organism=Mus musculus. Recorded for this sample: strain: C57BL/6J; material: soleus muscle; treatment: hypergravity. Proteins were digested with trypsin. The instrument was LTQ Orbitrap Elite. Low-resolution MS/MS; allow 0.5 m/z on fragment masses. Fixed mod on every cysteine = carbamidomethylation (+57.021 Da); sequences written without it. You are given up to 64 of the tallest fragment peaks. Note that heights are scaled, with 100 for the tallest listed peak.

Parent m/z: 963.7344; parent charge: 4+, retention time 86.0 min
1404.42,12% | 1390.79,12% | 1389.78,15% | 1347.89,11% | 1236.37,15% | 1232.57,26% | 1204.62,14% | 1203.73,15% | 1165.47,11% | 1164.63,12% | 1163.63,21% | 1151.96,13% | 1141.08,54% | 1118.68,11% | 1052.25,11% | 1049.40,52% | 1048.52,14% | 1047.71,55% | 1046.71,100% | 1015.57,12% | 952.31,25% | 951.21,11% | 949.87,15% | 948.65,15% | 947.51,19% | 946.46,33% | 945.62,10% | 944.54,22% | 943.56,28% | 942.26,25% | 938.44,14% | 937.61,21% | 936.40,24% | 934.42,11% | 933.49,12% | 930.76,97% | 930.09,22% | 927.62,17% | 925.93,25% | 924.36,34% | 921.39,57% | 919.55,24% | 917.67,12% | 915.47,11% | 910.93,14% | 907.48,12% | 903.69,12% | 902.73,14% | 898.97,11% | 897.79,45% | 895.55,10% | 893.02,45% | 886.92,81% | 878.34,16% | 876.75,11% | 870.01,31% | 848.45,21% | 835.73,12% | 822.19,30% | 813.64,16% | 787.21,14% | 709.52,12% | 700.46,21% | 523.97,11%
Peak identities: -
Putative peptide: no reliable match